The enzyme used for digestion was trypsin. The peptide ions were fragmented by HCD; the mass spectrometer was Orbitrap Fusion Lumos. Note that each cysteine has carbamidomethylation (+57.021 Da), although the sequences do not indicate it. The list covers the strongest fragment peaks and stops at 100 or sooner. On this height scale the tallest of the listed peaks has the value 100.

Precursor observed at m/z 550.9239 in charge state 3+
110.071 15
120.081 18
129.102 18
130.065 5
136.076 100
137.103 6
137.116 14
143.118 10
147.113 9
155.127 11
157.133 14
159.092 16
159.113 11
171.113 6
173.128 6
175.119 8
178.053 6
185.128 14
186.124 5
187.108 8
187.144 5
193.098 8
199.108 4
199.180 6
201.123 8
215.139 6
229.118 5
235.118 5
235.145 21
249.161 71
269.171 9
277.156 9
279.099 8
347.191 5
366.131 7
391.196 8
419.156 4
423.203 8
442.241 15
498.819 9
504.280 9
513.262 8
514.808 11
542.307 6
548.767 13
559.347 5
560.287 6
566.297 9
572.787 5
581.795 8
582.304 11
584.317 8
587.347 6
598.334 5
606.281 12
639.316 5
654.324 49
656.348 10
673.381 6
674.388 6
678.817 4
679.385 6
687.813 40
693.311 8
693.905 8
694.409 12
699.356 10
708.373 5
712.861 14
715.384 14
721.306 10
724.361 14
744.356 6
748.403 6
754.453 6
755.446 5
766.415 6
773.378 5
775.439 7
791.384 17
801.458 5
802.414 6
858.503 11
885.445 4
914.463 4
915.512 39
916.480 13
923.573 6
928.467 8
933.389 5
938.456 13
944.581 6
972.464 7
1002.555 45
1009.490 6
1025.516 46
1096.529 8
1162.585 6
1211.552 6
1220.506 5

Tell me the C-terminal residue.
Lysine, K.

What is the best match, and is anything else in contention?
YIYDSAFHPDTGEK[Label:13C(6)15N(2)]
Confidence in the match: 0.99

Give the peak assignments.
[(110.071, "imm(H)"), (120.081, "imm(F)"), (136.076, "imm(Y)"), (137.116, "y1-H2O"), (155.127, "y1"), (249.161, "a2"), (277.156, "b2"), (366.131, "int YDS"), (442.241, "y4"), (548.767, "y10++"), (606.281, "y11++"), (654.324, "y6"), (678.817, "y12-H2O++"), (687.813, "y12++"), (744.356, "y13++"), (773.378, "y7-H2O"), (791.384, "y7"), (938.456, "y8"), (1009.490, "y9"), (1096.529, "y10"), (1211.552, "y11")]

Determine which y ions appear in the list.
y1, y4, y6, y7, y8, y9, y10, y11, y12 and y13.

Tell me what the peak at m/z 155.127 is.
mz=155.127; ion=y1; description=the last residue (K), charge 1+

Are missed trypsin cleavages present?
It has none.